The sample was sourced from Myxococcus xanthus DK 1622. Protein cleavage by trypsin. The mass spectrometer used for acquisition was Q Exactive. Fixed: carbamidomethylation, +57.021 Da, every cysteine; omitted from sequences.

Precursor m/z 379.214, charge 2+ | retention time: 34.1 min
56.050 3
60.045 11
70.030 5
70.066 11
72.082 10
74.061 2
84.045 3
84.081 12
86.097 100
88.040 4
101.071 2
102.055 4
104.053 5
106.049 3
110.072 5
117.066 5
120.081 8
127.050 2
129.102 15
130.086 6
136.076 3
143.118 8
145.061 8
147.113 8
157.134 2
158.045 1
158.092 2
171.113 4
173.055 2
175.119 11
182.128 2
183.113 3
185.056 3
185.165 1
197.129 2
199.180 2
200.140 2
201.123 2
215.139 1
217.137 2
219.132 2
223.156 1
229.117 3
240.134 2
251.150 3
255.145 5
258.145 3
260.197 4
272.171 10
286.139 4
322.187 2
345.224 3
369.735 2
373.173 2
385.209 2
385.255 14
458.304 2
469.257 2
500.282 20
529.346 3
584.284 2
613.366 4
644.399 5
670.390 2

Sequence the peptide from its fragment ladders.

Precursor m/z = 379.214, charge = 2+, neutral mass = 756.413 Da.

y series, read from the C-terminus, beginning at water plus a proton (19.018):
y1 175.119: +156.101 = R
y2 272.171: +97.052 = P
y3 385.255: +113.084 = L/I
y4 500.282: +115.027 = D
y5 613.366: +113.084 = L/I
y6 670.390: +57.024 = G
How far from the last y ion to MH+? 87.03 = S

In the b series, reading runs from the N-terminus and begins at a proton (1.007):
b2 145.061: +144.054 = a mass that would fit G + S
b3 258.145: +113.084 = L/I
b4 373.173: +115.028 = D
How far from the last b ion to MH+ minus water? 366.24 = an unresolved gap

The matched sequence, SGLDIPR, has a theoretical mass of 756.413 Da. These steps cannot tell L from I.

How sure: very strong
Peaks accounted for:
Imm-L/I	86.097
y4	500.282
y3	385.255
y1	175.119
a1	60.045
Imm-P	70.066
y2	272.171
b2	145.061
internal GL-CO	143.118
a2	117.066
y2-NH3	255.145
Imm-D	88.040
internal GL	171.113
y5	613.366
internal GLD	286.139
b3	258.145
internal LD	229.117
y6	670.390
b2-H2O	127.050
b3-H2O	240.134
internal LD-CO	201.123
y1-NH3	158.092
b4	373.173